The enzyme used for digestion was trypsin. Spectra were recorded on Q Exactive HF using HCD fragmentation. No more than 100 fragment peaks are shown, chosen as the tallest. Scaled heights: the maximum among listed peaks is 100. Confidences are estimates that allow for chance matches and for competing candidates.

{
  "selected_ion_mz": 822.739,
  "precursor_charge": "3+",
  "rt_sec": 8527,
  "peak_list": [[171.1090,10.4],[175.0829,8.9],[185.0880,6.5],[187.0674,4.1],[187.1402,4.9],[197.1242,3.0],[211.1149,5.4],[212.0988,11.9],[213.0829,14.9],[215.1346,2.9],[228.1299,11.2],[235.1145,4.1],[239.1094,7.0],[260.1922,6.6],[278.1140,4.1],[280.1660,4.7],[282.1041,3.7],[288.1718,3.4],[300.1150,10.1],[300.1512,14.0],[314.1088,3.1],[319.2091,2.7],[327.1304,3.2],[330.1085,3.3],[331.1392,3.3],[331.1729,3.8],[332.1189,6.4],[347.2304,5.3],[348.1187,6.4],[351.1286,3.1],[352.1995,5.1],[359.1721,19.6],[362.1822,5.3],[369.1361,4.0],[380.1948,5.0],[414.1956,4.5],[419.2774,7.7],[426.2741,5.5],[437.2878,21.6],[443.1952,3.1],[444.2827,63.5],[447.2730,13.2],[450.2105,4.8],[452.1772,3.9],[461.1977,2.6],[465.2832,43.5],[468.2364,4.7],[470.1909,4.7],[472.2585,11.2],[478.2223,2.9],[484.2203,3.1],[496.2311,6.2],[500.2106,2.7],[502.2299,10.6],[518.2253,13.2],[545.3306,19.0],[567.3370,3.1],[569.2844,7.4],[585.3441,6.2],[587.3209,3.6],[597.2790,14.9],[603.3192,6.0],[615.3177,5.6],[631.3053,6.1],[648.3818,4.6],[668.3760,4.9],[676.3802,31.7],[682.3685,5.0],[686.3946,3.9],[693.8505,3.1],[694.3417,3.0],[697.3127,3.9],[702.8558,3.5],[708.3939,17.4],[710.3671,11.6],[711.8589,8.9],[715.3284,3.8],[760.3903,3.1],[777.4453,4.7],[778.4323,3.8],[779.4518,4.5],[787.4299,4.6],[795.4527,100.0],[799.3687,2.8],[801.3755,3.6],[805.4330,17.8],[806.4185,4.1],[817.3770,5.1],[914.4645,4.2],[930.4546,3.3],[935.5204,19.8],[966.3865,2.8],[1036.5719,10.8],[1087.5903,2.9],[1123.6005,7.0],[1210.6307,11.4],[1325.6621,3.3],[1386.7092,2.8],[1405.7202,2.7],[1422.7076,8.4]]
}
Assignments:
  300.1512 b3
  327.1304 internal NPD
  347.2304 y3
  414.1956 internal GEIN
  426.2741 y4-H2O
  444.2827 y4
  500.2106 b4-H2O
  518.2253 b4
  545.3306 y5
  631.3053 b5
  702.8558 y13-H2O^2
  708.3939 y6
  711.8589 y13^2
  799.3687 b7-H2O
  817.3770 b7
  930.4546 b8
  935.5204 y8
  1036.5719 y9
  1123.6005 y10
  1210.6307 y11
  1325.6621 y12
  1422.7076 y13
Peptide: GLEW[Dioxidation]IGEINPDSSTINYTPSLK 0.90
Mods: dioxidation on W4; Monoisotopic mass: 2465.1962 Da; Cleavages seen: 15 of 21; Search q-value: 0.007; Neutral mass: 2465.195 Da; Residues whose order the peaks leave open: G1-E3, G6-E7, I15-N16, S20-K22